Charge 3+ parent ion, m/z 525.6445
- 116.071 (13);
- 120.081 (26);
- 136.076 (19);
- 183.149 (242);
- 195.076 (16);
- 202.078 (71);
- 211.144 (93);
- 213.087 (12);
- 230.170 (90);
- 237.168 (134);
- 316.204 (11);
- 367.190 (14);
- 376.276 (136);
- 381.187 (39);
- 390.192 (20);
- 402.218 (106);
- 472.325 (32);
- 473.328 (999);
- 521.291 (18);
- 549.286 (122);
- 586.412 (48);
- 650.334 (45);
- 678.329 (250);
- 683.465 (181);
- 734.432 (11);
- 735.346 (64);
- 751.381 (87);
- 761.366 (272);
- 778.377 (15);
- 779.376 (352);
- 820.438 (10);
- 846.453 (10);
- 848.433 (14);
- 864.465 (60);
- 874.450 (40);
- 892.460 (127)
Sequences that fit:
#1 (+229.16)-GDFETLPLPK(+229.16) (confidence 99%)
PTMs: a TMT 6/10/11-plex tag on the N-terminus and a TMT 6/10/11-plex tag on K10 | Molecular formula: C68[13C]8H121N13[15N]2O20 | Calculated mass: 1573.9121 Da | Precursor neutral mass: 1573.912 Da
Peak annotations: 473.328 (y2), 779.376 (b5), 761.366 (b5-H2O), 678.329 (b4), 183.149 (internal-LP-CO), 683.465 (y4), 376.276 (y1), 237.168 (y2++), 892.460 (b6), 549.286 (b3), 402.218 (b2), 211.144 (internal-LP), 230.170 (intact tag), 751.381 (a5), 864.465 (a6), 586.412 (y3), 650.334 (a4), 874.450 (b6-H2O), 120.081 (imm(F)), 521.291 (a3)

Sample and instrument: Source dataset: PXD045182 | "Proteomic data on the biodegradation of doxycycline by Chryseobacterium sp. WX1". Biological source: Chryseobacterium sp. P567. Experimental condition: strain: WX1; material: cells; time: 24 h; medium: doxycycline degradation medium. Digestion of the proteins employed trypsin. MS instrument: Orbitrap Exploris 480 | fragmentation: HCD.